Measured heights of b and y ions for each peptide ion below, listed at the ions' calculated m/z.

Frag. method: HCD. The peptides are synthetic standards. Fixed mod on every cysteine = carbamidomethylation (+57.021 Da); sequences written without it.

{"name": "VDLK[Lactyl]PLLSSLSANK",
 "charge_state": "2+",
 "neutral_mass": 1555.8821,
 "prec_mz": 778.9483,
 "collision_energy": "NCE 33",
 "peaks": [[147.113, 33, "y1"], [215.103, 31, "b2"], [261.156, 37, "y2"], [328.187, 30, "b3"], [332.193, 17, "y3"], [419.225, 38, "y4"], [528.303, 13, "b4"], [532.309, 21, "y5"], [619.341, 27, "y6"], [706.373, 36, "y7"], [819.457, 25, "y8"], [1029.594, 100, "y10"]]}

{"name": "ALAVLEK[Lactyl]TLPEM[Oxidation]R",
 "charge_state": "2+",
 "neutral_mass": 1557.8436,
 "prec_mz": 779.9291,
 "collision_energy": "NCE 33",
 "peaks": [[175.119, 17, "y1"], [185.128, 37, "b2"], [256.166, 100, "b3"], [322.154, 7, "y2"], [355.234, 17, "b4"], [451.197, 2, "y3"], [468.318, 4, "b5"], [481.752, 2, "y7++"], [548.250, 52, "y4"], [597.361, 54, "b6"], [661.334, 34, "y5"], [762.381, 22, "y6"], [962.498, 14, "y7"], [1091.540, 22, "y8"], [1204.624, 21, "y9"], [1303.693, 4, "y10"], [1374.730, 2, "y11"]]}

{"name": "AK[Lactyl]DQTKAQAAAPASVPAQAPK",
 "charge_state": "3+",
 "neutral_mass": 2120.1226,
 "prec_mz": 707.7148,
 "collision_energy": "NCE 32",
 "peaks": [[147.113, 12, "y1"], [244.166, 33, "y2"], [272.160, 41, "b2"], [306.179, 19, "y6++"], [408.217, 6, "b7++"], [443.261, 1, "y4"], [472.246, 36, "b8++"], [483.274, 64, "y10++"], [507.764, 38, "b9++"], [514.298, 7, "y5"], [518.793, 5, "y11++"], [543.283, 13, "b10++"], [578.801, 5, "b11++"], [611.351, 97, "y6"], [616.294, 2, "b5"], [689.378, 100, "y15++"], [710.420, 10, "y7"], [744.389, 12, "b6"], [797.452, 40, "y8"], [815.426, 12, "b7"], [868.489, 47, "y9"], [943.484, 7, "b8"], [965.541, 90, "y10"], [1014.521, 10, "b9"], [1036.579, 9, "y11"], [1085.559, 7, "b10"], [1107.616, 4, "y12"], [1156.596, 5, "b11"], [1324.686, 2, "b13"]]}

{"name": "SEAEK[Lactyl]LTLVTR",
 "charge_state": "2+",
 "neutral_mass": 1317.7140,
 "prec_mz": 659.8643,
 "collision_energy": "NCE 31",
 "peaks": [[175.119, 48, "y1"], [217.082, 74, "b2"], [276.167, 51, "y2"], [288.119, 32, "b3"], [375.235, 13, "y3"], [417.162, 24, "b4"], [451.787, 7, "y7++"], [488.319, 30, "y4"], [522.285, 3, "b9++"], [551.827, 1, "y9++"], [589.367, 100, "y5"], [617.278, 19, "b5"], [702.451, 83, "y6"], [730.362, 1, "b6"], [831.409, 3, "b7"], [902.567, 51, "y7"], [944.494, 7, "b8"], [1031.609, 21, "y8"], [1043.562, 7, "b9"], [1102.647, 38, "y9"], [1231.689, 3, "y10"]]}

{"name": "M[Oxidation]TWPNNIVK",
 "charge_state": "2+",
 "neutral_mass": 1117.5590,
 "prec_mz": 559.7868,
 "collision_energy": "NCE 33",
 "peaks": [[147.113, 14, "y1"], [246.181, 9, "y2"], [249.090, 29, "b2"], [342.706, 6, "y6++"], [359.265, 3, "y3"], [435.170, 11, "b3"], [435.745, 2, "y7++"], [473.308, 6, "y4"], [587.351, 6, "y5"], [684.404, 100, "y6"], [760.308, 3, "b6"], [870.483, 25, "y7"], [971.531, 6, "y8"]]}

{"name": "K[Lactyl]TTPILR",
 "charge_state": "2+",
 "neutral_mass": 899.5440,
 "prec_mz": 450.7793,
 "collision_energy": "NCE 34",
 "peaks": [[175.119, 100, "y1"], [249.674, 11, "y4++"], [288.203, 26, "y2"], [300.197, 14, "y5++"], [302.171, 17, "b2"], [401.287, 36, "y3"], [403.219, 11, "b3"], [498.340, 84, "y4"], [599.388, 81, "y5"], [700.435, 85, "y6"]]}

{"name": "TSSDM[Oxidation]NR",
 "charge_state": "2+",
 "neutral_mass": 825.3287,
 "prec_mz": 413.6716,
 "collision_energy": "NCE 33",
 "peaks": [[175.119, 100, "y1"], [276.119, 19, "b3"], [289.162, 7, "y2"], [319.632, 6, "y5++"], [391.146, 20, "b4"]]}

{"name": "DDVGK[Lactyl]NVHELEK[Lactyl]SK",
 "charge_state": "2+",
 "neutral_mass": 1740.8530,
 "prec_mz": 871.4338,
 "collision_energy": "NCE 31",
 "peaks": [[147.113, 67, "y1"], [231.061, 37, "b2"], [234.145, 100, "y2"], [330.130, 68, "b3"], [387.151, 16, "b4"], [434.261, 43, "y3"], [471.748, 1, "y7++"], [521.282, 8, "y8++"], [563.304, 48, "y4"], [578.304, 14, "y9++"], [587.267, 43, "b5"], [590.286, 1, "b10++"], [654.807, 13, "b11++"], [676.388, 60, "y5"], [678.362, 12, "y10++"], [701.310, 45, "b6"], [706.873, 65, "y11++"], [754.865, 11, "b12++"], [756.407, 97, "y12++"], [800.378, 31, "b7"], [805.430, 58, "y6"], [813.920, 56, "y13++"], [937.437, 24, "b8"], [942.489, 96, "y7"], [1041.557, 40, "y8"], [1066.480, 17, "b9"], [1155.600, 62, "y9"], [1179.564, 17, "b10"], [1308.607, 47, "b11"], [1355.717, 4, "y10"], [1412.738, 26, "y11"], [1508.723, 9, "b12"], [1511.806, 2, "y12"]]}

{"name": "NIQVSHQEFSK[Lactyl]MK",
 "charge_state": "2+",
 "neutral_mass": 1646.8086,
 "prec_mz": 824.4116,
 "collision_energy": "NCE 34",
 "peaks": [[147.113, 36, "y1"], [228.134, 75, "b2"], [278.153, 38, "y2"], [356.193, 72, "b3"], [455.261, 16, "b4"], [478.269, 9, "y3"], [553.769, 22, "y8++"], [565.301, 25, "y4"], [597.285, 14, "y9++"], [646.819, 7, "y10++"], [679.352, 5, "b6"], [710.848, 10, "y11++"], [712.370, 27, "y5"], [767.390, 10, "y12++"], [807.411, 11, "b7"], [841.412, 32, "y6"], [936.453, 17, "b8"], [969.471, 40, "y7"], [1083.522, 20, "b9"], [1106.530, 44, "y8"], [1170.554, 17, "b10"], [1193.562, 100, "y9"], [1292.630, 48, "y10"], [1370.670, 11, "b11"], [1420.689, 21, "y11"]]}

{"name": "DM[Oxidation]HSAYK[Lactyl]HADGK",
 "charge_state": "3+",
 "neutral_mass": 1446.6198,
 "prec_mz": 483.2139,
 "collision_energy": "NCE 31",
 "peaks": [[147.113, 43, "y1"], [204.134, 100, "y2"], [244.084, 1, "b4++"], [263.070, 11, "b2"], [264.132, 11, "y5++"], [319.161, 20, "y3"], [364.190, 12, "y6++"], [390.198, 24, "y4"], [400.129, 12, "b3"], [445.722, 11, "y7++"], [481.241, 5, "y8++"], [524.757, 29, "y9++"], [527.257, 36, "y5"], [529.722, 8, "b8++"], [558.198, 6, "b5"], [565.240, 4, "b9++"], [593.286, 37, "y10++"], [622.754, 15, "b10++"], [651.264, 2, "b11++"], [721.261, 7, "b6"], [727.373, 13, "y6"], [890.437, 3, "y7"], [921.377, 5, "b7"], [961.474, 6, "y8"], [1048.506, 6, "y9"]]}